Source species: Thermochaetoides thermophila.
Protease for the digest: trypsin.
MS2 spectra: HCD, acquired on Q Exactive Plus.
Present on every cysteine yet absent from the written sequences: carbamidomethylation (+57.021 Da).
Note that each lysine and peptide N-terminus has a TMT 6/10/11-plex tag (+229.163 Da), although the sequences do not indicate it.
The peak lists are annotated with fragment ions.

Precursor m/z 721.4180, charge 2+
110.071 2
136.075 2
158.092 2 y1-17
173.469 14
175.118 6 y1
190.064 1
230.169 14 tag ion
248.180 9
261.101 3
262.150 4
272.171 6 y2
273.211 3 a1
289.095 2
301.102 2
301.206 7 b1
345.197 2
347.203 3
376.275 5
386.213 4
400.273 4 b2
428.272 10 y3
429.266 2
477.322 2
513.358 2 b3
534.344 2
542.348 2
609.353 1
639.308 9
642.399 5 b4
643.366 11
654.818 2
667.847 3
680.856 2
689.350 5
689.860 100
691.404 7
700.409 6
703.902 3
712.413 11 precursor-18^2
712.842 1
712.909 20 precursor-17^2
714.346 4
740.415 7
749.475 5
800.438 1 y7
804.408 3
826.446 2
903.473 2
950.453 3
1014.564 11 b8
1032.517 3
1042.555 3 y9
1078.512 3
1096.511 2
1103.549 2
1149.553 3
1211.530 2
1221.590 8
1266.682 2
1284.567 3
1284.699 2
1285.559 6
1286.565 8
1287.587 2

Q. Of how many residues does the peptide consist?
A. 11 residues.

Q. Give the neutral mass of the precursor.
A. Neutral mass = 2 × (m/z − 1.00728) = 1440.821 Da.

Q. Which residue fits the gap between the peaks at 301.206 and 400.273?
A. They sit 99.067 apart, and that matches valine (V) (residue mass 99.068).

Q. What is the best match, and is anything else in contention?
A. AVLESVADRPR
P(correct): 0.99
Lower-ranked matches: none found

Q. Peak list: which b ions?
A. b1, b2, b3, b4 and b8.

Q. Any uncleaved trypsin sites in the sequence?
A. It has none.

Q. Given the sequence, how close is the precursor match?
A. The calculated m/z comes out at 721.4199, for an error of -2.6 ppm.